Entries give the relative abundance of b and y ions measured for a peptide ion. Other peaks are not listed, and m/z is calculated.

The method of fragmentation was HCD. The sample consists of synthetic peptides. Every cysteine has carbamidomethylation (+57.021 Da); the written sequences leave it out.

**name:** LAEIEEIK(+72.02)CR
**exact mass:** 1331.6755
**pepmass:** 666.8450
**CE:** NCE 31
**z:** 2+
mass/charge | rel_int | assignment
--- | --- | ---
175.119 | 70 | y1
185.128 | 100 | b2
314.171 | 86 | b3
427.255 | 5 | b4
535.266 | 1 | y3
556.298 | 5 | b5
610.303 | 6 | y9 2+
648.350 | 3 | y4
685.340 | 14 | b6
798.424 | 4 | b7
1148.562 | 2 | y8
1158.571 | 26 | b9
1219.599 | 2 | y9

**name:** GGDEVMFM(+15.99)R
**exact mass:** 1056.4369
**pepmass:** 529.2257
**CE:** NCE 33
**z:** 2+
mass/charge | rel_int | assignment
--- | --- | ---
115.050 | 14 | b2
175.119 | 51 | y1
230.077 | 51 | b3
300.635 | 3 | y4 2+
322.154 | 12 | y2
350.169 | 1 | y5 2+
359.120 | 26 | b4
458.188 | 7 | b5
469.223 | 43 | y3
600.263 | 100 | y4
699.332 | 46 | y5
828.374 | 11 | y6
943.401 | 3 | y7

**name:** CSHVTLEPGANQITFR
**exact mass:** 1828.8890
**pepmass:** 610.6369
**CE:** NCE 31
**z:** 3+
mass/charge | rel_int | assignment
--- | --- | ---
175.119 | 24 | y1
212.121 | 2 | y3 2+
248.070 | 1 | b2
322.187 | 28 | y2
332.692 | 2 | y5 2+
349.668 | 4 | b6 2+
385.129 | 37 | b3
389.714 | 1 | y6 2+
414.189 | 9 | b7 2+
423.235 | 59 | y3
425.233 | 13 | y7 2+
453.743 | 2 | y8 2+
462.716 | 4 | b8 2+
484.197 | 31 | b4
491.227 | 10 | b9 2+
502.270 | 100 | y9 2+
526.745 | 2 | b10 2+
536.319 | 57 | y4
585.245 | 20 | b5
647.796 | 7 | b12 2+
664.378 | 32 | y5
673.857 | 1 | y12 2+
698.329 | 43 | b6
778.421 | 55 | y6
827.372 | 68 | b7
849.458 | 24 | y7
906.479 | 59 | y8
924.424 | 1 | b8
981.446 | 9 | b9
1003.532 | 41 | y9
1052.483 | 4 | b10
1132.575 | 2 | y10
1294.584 | 2 | b12
1346.706 | 1 | y12
1407.669 | 1 | b13

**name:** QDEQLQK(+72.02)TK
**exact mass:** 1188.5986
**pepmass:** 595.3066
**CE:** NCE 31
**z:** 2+
mass/charge | rel_int | assignment
--- | --- | ---
147.113 | 26 | y1
244.093 | 100 | b2
248.160 | 11 | y2
345.213 | 2 | y5 2+
373.135 | 6 | b3
448.277 | 15 | y3
501.194 | 1 | b4
522.254 | 2 | b8 2+
531.277 | 19 | y8 2+
576.335 | 8 | y4
689.419 | 9 | y5
817.478 | 3 | y6
946.520 | 8 | y7
1061.547 | 7 | y8